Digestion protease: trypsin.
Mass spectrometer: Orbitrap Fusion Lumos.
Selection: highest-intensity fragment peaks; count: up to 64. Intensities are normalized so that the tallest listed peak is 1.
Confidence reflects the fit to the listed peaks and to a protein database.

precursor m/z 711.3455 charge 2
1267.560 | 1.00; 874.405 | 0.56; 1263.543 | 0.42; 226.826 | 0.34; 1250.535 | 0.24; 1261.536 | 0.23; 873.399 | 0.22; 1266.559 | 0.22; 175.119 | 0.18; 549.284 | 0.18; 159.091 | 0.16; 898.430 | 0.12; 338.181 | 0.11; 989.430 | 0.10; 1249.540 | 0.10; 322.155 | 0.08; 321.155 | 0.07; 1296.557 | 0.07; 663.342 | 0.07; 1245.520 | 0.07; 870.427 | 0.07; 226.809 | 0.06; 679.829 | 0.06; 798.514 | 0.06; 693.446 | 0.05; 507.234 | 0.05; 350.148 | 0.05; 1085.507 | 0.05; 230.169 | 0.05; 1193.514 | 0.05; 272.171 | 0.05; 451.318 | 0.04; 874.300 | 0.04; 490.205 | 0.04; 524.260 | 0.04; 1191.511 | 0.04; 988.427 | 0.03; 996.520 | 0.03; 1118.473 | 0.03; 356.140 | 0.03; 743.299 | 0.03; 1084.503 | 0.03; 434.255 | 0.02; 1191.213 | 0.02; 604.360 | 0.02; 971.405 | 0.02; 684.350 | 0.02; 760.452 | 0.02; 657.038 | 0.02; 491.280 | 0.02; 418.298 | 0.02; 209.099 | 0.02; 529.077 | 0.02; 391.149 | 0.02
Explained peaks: y1 175.119, y2 338.181, y3 524.260, y5 873.399, y6 988.427, b1 434.255, b2 549.284, b4 898.430, b5 1084.503, y2-NH3 321.155, y3-NH3 507.234, y6-NH3 971.405, a3 684.350, a4 870.427, imm(W) 159.091
Candidate: [TMTpro]-EDYWWYR
Estimated confidence: very strong, 99%
Also possible: none in contention
PTMs: a TMTpro tag on the N-terminus
Calculated mass: 1420.6736 Da
Explained intensity: 23%
Bond coverage: 5 of 6
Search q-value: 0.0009
Stretches of unproven order: Y3-W4